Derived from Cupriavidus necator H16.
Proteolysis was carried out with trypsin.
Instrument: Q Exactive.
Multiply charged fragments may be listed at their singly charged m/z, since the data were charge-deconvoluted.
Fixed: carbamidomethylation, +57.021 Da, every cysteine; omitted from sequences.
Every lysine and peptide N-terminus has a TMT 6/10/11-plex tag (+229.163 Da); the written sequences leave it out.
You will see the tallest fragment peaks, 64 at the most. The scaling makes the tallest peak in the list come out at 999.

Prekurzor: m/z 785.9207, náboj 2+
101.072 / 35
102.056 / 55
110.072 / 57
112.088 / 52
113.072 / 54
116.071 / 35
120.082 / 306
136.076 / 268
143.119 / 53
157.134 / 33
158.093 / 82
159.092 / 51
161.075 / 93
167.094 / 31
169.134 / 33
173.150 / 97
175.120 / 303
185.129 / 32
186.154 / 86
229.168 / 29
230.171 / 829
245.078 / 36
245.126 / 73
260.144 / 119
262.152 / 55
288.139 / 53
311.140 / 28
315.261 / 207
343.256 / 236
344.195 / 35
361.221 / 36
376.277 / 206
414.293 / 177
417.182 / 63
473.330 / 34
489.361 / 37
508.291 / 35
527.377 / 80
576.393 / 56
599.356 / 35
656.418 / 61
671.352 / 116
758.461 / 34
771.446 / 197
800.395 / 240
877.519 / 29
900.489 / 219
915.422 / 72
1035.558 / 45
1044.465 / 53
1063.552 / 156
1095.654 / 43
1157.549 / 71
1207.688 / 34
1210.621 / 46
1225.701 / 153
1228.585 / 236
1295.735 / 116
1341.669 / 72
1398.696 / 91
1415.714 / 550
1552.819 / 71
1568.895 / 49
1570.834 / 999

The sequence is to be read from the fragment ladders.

The precursor sits at m/z 785.9207 with charge 2+, so the neutral mass is 1569.827 Da.

y ions: C-terminus first, starting mass water plus a proton (19.018):
y1 175.120: +156.102 = R
y2 262.152: +87.032 = S
y3 361.221: +99.069 = V
y4 508.291: +147.070 = F
y5 671.352: +163.061 = Y
y6 800.395: +129.043 = E
y7 915.422: +115.027 = D
y8 1044.465: +129.043 = E
y9 1157.549: +113.084 = L/I
y10 1228.585: +71.036 = A
MH+ minus the last y ion: 342.25 = L/I with the terminal +229.16

Beginning at a proton (1.007), read the b ions from the N-terminus:
b1 343.256: +342.249 = L/I with the terminal +229.16
b2 414.293: +71.037 = A
b3 527.377: +113.084 = L/I
b4 656.418: +129.041 = E
b5 771.446: +115.028 = D
b6 900.489: +129.043 = E
b7 1063.552: +163.063 = Y
b8 1210.621: +147.069 = F
From the last b ion up to MH+ less water: 342.20 = a stretch of undetermined residues

The matching sequence is IALEDEYFVSR, which has a calculated mass of 1569.824 Da. The ladders do not distinguish L from I.

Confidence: 99%
Fragment assignments: 102.056 -> imm. E, 112.088 -> imm. R-NH3, 120.082 -> imm. F, 136.076 -> imm. Y, 157.134 -> internal AL-CO, 158.093 -> y1-NH3, 175.120 -> y1, 185.129 -> internal AL, 230.171 -> intact tag, 245.078 -> internal ED, 245.126 -> y2-NH3, 262.152 -> y2, 311.140 -> internal YF, 315.261 -> a1, 343.256 -> b1, 344.195 -> y3-NH3, 361.221 -> y3, 414.293 -> b2, 508.291 -> y4, 527.377 -> b3, 656.418 -> b4, 671.352 -> y5, 771.446 -> b5, 800.395 -> y6, 900.489 -> b6, 915.422 -> y7, 1035.558 -> a7, 1044.465 -> y8, 1063.552 -> b7, 1157.549 -> y9, 1210.621 -> b8, 1228.585 -> y10, 1570.834 -> parent